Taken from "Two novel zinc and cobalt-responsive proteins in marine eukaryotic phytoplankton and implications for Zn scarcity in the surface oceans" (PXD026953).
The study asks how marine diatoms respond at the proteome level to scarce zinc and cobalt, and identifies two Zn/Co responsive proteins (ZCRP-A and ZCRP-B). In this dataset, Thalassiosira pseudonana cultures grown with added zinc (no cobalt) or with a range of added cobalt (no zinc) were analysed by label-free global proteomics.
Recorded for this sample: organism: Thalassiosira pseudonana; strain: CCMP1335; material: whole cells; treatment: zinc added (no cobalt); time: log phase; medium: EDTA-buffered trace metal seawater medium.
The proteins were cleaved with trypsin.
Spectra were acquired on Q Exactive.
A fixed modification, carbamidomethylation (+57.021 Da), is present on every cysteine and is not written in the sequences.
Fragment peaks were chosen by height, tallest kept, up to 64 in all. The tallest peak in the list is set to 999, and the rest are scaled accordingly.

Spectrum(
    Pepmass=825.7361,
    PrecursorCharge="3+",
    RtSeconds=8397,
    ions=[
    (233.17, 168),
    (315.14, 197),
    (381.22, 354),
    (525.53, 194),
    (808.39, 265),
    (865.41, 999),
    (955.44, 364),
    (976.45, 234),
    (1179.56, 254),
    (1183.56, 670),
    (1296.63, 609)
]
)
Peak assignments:
315.14 internal WQ
381.22 y3
808.39 y7
865.41 y8
955.44 b9
976.45 y9-NH3
1179.56 y10
1183.56 b11
1296.63 b12
Candidate: TEGRPLDADVELWQGPDNTPHK, very likely, 90%
Chemical formula: C107H163N31O37 | Precursor mass error: +1.6 ppm | Bond coverage: 6 of 21 | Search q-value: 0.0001